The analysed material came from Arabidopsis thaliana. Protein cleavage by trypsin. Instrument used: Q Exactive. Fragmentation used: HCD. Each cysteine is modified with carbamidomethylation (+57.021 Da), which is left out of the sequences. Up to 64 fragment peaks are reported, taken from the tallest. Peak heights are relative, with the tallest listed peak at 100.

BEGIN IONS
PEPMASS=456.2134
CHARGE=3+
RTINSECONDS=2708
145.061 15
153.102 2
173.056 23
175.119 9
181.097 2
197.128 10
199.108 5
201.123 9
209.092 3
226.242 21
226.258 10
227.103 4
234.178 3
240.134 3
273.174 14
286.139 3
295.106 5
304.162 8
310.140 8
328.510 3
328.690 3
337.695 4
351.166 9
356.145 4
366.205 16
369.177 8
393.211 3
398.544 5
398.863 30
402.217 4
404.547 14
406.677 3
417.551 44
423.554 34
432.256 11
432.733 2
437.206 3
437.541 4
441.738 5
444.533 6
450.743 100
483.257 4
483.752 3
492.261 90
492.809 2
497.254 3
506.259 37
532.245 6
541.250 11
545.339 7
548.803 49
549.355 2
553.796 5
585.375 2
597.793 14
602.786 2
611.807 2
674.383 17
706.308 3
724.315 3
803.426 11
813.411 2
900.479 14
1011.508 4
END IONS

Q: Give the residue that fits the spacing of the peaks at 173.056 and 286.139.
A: A difference of 113.083 is observed; it matches leucine or isoleucine (L/I), residue mass 113.084.

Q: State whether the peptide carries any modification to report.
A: Yes - phosphorylation on T4.

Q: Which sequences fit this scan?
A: GDLT[Phospho]PEELKER [confident]

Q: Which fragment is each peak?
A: 175.119 y1, 304.162 y2, 432.256 y3, 545.339 y4, 273.174 y4^2, 674.383 y5, 337.695 y5^2, 803.426 y6, 402.217 y6^2, 900.479 y7, 450.743 y7^2, 541.250 y8^2, 597.793 y9^2, 398.863 y9^3, 437.206 y10^3, 173.056 b2, 286.139 b3, 328.690 y5-H2O^2, 393.211 y6-H2O^2, 441.738 y7-H2O^2, 492.261 y8-H3PO4^2, 548.803 y9-H3PO4^2, 369.177 b4-H3PO4, 724.315 b7-H3PO4, 145.061 a2, 423.554 precursor-H3PO4^3, 199.108 int. PE-CO, 209.092 int. PE-H2O, 227.103 int. PE, 295.106 int. LT[Phospho], 356.145 int. PEE, 437.541 y10^3 isotope